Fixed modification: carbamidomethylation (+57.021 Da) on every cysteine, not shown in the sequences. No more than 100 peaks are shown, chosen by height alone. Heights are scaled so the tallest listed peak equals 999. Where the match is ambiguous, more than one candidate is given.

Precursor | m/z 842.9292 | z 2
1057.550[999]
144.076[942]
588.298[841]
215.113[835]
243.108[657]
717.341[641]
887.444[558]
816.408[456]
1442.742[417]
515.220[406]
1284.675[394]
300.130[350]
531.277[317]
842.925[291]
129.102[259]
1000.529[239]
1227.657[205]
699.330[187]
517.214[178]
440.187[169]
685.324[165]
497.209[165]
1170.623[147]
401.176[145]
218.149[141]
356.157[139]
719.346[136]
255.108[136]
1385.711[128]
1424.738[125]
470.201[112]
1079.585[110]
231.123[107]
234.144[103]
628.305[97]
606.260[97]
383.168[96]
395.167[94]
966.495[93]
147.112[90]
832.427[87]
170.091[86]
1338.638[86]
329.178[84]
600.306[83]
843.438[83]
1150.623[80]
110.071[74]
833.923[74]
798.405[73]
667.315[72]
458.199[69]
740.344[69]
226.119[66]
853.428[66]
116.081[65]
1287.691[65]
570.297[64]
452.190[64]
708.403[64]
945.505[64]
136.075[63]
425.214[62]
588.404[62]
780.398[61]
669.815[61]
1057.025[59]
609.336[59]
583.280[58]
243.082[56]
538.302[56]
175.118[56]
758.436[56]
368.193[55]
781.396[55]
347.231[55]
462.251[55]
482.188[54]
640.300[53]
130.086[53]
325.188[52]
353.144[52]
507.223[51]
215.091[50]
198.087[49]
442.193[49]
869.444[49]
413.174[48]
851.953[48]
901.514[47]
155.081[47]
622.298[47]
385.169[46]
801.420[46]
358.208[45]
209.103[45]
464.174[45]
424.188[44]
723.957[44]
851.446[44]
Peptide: DN[Ammonia-loss]GKHALIIYDDLSK (prob. 0.40); else something unlisted (prob. 0.60)
Observed mass: 1683.844 Da
Assignments:
ion	m/z
H immonium	110.071
y1-18	129.102
y1-17	130.086
Y immonium	136.075
y1	147.112
y2	234.144
y3	347.231
y4	462.251
b5-18	517.214
b6	606.260
b12(2+)	669.815
y12(2+)	708.403
b13-18(2+)	717.341
b7	719.346
y6	740.344
b8	832.427
precursor-18(2+)	833.923
precursor(2+)	842.925
y7	853.428
b9	945.505
y8	966.495
y9	1079.585
y10	1150.623
y11	1287.691
b12	1338.638

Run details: The biological source of the sample is Mus musculus. Recorded for this sample: material: keratinocytes; genotype: Cre-inducible TurboID-MAP3K1 transgenic. The protease used was trypsin. Fragmentation was carried out by HCD, with Orbitrap Eclipse as the instrument.